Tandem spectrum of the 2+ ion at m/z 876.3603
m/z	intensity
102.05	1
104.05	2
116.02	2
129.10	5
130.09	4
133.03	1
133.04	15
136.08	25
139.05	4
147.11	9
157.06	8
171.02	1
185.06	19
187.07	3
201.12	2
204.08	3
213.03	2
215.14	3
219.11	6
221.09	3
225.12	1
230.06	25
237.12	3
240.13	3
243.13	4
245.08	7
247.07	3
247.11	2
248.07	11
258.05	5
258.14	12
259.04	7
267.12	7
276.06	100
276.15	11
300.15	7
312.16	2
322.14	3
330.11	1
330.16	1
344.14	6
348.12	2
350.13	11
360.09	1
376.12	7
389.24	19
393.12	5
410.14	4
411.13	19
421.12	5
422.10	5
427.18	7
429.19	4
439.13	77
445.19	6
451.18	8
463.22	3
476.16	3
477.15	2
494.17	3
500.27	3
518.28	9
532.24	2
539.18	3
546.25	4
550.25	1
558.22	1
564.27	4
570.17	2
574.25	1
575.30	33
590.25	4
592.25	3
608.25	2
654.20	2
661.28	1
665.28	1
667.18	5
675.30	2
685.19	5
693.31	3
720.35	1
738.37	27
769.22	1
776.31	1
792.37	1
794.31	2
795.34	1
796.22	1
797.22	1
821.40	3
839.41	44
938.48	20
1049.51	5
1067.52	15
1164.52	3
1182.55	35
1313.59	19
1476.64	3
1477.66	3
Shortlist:
1. C[+57.0215]DYMDEVTYGELEK (prob. 0.99)
Monoisotopic mass: 1750.7066 Da
Bonds covered: 12 of 13
Peak identities:
147.11 y1
276.15 y2
389.24 y3
518.28 y4
575.30 y5
738.37 y6
839.41 y7
938.48 y8
1067.52 y9
1182.55 y10
1313.59 y11
1476.64 y12
276.06 b2
439.13 b3
570.17 b4
685.19 b5
129.10 y1-H2O
130.09 y1-NH3
258.14 y2-H2O
500.27 y4-H2O
720.35 y6-H2O
821.40 y7-H2O
1049.51 y9-H2O
258.05 b2-H2O
421.12 b3-H2O
667.18 b5-H2O
133.04 a1
248.07 a2
411.13 a3
187.07 int. GE
201.12 int. VT
215.14 int. EL-CO
221.09 int. YG
225.12 int. EL-H2O
243.13 int. EL
245.08 int. DE
247.07 int. MD
300.15 int. GEL
322.14 int. TYG
344.14 int. DEV
350.13 int. YGE
376.12 int. MDE
410.14 int. DYM
429.19 int. GELE
445.19 int. DEVT
451.18 int. TYGE
463.22 int. YGEL
539.18 int. YMDE
102.05 immonium E
104.05 immonium M
136.08 immonium Y

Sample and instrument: The peptides result from digestion with trypsin. Data acquired on Orbitrap Fusion Lumos.